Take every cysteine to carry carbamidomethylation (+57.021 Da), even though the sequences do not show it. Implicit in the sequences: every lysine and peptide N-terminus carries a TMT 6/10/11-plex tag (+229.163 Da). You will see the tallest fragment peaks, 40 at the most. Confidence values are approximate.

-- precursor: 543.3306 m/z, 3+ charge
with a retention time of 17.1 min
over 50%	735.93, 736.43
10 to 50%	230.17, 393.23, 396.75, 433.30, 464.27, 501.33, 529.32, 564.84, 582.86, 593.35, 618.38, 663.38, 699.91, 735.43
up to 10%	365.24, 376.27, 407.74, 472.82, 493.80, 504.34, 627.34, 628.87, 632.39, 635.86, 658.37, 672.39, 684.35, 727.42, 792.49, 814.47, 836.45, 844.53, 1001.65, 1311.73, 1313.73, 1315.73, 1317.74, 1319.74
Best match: YAYGPNKK
Confidence: very high, 99%
Also possible: none
Theoretical neutral mass: 1626.9702 Da | Explained intensity: 27% | Bond coverage: 5 of 7 | Protein's organism: Arabidopsis thaliana | Measured neutral mass: 1626.970 Da | Order not shown by the fragments: P5-K7
Labelled peaks: y1 (376.27), y4(2+) (472.82), y5 (1001.65), y5(2+) (501.33), y6(2+) (582.86), y7(2+) (618.38), b1 (393.23), b2 (464.27), b3 (627.34), b4 (684.35), a1 (365.24), tag ion (230.17)

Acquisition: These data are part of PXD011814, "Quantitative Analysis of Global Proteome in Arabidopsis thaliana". Source organism: Arabidopsis thaliana. Sample details: material: seedling. The peptides come from proteins digested with trypsin. The peptide ions were fragmented by HCD; the mass spectrometer was Q Exactive.